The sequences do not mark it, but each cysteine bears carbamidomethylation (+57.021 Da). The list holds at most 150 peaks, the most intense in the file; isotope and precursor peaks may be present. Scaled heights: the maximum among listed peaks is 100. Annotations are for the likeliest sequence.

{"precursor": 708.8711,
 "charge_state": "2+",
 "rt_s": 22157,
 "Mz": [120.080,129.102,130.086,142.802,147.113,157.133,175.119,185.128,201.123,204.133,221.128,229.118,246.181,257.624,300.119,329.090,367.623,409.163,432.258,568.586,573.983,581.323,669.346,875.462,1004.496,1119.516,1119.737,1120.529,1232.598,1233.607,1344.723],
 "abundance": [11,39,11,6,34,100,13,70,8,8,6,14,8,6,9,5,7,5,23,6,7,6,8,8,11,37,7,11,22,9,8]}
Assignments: 147.113 = y1 +K, 246.181 = y2 +V, 432.258 = y3 +W, 875.462 = y7, 1004.496 = y8 +E, 1119.516 = y9 +D, 1232.598 = y10 +L, 185.128 = b2 +AL, 129.102 = y1-H2O, 130.086 = y1-NH3, 157.133 = a2, 201.123 = int LD-CO, 229.118 = int LD, 1120.529 = y9 iso1, 1233.607 = y10 iso1
Proposed peptide: ALLDESNELWVK (confident, 99%)
Error: -1.4 ppm; Share of listed intensity explained: 78%; Cleavages seen: 7 of 11; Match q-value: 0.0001; Protein match: Syntaxin-binding protein 1 (TRIADDRAFT_20443, B3RPC7); Position in protein: 271-282; Precursor neutral mass: 1415.728 Da; Order not shown by the fragments: A1-L2, S6-L9

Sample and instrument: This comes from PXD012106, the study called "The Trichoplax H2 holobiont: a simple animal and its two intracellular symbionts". The biological source of the sample is Trichoplax sp. H2. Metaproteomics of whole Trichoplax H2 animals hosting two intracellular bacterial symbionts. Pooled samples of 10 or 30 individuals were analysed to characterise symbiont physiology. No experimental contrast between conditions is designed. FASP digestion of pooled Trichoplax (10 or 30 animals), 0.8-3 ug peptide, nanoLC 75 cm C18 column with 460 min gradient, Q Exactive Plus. The peptides come from proteins digested with trypsin. For these spectra the fragmentation method was HCD.